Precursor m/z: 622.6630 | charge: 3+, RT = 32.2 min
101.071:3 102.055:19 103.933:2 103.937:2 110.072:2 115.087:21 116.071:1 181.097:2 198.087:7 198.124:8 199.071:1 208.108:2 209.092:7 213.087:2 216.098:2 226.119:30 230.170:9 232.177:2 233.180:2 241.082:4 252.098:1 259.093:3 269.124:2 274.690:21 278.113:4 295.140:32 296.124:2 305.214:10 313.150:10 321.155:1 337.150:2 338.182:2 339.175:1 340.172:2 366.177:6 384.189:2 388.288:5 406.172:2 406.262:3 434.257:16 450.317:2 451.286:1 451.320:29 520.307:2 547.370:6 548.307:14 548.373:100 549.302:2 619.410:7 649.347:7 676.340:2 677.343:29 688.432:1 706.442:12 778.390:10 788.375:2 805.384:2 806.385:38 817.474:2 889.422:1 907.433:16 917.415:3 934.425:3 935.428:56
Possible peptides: {"[TMTpro]-ENEEEPQSAPK[TMTpro]": "very high, 99%"}
Elemental formula: C67[13C]14H130N16[15N]4O29; Monoisotopic mass: 1864.9664 Da; Matched intensity: 80%; Bond coverage: 8 of 10; Protein's organism: Homo sapiens; Measured neutral mass: 1864.967 Da; Residues whose order the peaks leave open: N2-E3, P6-Q7
Peak annotations:
- y2, 548.37
- b5, 935.43
- b4, 806.39
- int(PQS-18), 295.14
- int(PQ), 226.12
- y1, 451.32
- b3, 677.34
- y2(2+), 274.69
- imm. E, 102.06
- b1, 434.26
- a5, 907.43
- y4, 706.44
- int(PQS), 313.15
- whole tag, 305.21
- a4, 778.39
- int(PQ-28), 198.12
- y3, 619.41
- a3, 649.35
- int(QS-18), 198.09
- int(EE-18), 241.08
- b5-18, 917.42
- imm. Q, 101.07
- int(EE), 259.09
- a1, 406.26
- int(QS), 216.10
- y5-17, 817.47
- int(PQSA), 384.19
- b4-18, 788.38
- a2, 520.31
- y4-18, 688.43

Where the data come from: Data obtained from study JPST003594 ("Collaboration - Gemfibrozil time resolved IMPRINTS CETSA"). The sample was obtained from Homo sapiens. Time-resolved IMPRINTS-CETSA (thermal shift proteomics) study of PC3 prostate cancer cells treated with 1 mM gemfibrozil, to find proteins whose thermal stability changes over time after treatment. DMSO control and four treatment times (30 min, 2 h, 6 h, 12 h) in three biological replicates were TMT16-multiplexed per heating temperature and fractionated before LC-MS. Protein digestion was performed with trypsin. Instrument and fragmentation method: Q Exactive, HCD.